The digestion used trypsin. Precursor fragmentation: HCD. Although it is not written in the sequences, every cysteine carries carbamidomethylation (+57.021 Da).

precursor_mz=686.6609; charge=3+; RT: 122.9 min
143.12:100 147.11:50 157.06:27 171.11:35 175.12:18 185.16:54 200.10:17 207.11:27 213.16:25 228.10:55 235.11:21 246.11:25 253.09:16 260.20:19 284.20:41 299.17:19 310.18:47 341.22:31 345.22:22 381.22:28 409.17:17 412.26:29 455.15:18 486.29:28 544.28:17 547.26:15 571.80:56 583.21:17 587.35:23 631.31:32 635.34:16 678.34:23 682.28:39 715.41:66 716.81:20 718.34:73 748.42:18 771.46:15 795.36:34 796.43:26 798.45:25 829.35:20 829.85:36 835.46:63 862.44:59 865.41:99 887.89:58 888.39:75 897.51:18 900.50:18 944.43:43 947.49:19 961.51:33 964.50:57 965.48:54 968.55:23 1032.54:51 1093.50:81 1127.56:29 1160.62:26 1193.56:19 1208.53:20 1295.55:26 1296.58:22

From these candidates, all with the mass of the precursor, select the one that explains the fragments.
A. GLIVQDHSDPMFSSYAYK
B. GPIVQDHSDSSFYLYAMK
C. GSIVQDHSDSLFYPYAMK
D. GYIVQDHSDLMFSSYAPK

It is A, GLIVQDHSDPMFSSYAYK.

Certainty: 0.99
Fragment assignments:
| m/z | ion |
|---|---|
| 147.11 | y1 +K |
| 310.18 | y2 +Y |
| 381.22 | y3 +A |
| 544.28 | y4 +Y |
| 631.31 | y5 +S |
| 718.34 | y6 +S |
| 865.41 | y7 +F |
| 1093.50 | y9 +PM |
| 547.26 | y9²⁺ |
| 1208.53 | y10 +D |
| 1295.55 | y11 +S |
| 716.81 | y12²⁺ +H |
| 887.89 | y15²⁺ +VQD |
| 944.43 | y16²⁺ +I |
| 171.11 | b2 +GL |
| 284.20 | b3 +I |
| 965.48 | b9 |
| 1193.56 | b11 +PM |
| 829.35 | y14-H2O²⁺ |
| 829.85 | y14-NH3²⁺ |
| 143.12 | a2 |
| 207.11 | internal FS-CO |
| 235.11 | internal FS |
| 253.09 | internal DH |
| 409.17 | internal SSYA |
| 455.15 | internal DHSD |
| 888.39 | y15²⁺ 13C |
Likely interfering peptide: VIQAVM(+15.99)GALEGLR, 2+, precursor 686.89. Ions: y1 175.12, b2 213.16, b3 341.22, y3 345.22, b4 412.26, y5 587.35, y7 715.41, y8 862.44, y9 961.51, y10 1032.54